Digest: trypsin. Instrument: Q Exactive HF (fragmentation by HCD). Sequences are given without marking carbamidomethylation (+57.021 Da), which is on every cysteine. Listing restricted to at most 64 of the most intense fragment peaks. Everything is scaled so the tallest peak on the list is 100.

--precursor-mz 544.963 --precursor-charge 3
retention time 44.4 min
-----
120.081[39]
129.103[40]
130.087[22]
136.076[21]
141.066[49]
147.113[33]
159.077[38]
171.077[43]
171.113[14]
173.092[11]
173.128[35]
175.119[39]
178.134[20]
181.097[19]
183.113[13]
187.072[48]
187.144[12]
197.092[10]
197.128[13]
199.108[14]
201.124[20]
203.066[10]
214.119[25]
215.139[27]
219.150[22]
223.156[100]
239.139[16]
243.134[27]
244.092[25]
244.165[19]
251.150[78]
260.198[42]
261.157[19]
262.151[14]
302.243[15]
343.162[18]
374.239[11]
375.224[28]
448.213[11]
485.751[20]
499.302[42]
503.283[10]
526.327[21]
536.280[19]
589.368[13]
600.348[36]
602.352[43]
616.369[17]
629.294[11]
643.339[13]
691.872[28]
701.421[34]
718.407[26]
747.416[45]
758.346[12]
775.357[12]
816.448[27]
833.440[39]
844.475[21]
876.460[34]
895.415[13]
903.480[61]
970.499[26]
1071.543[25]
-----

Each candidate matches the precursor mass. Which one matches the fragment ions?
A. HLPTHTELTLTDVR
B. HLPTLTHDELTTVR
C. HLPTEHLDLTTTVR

B

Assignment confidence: 99%
Peak assignments: 175.119 = y1, 589.368 = y5, 718.407 = y6, 833.440 = y7, 970.499 = y8, 485.751 = y8^2, 1071.543 = y9, 536.280 = y9^2, 643.339 = y11^2, 691.872 = y12^2, 251.150 = b2, 223.156 = a2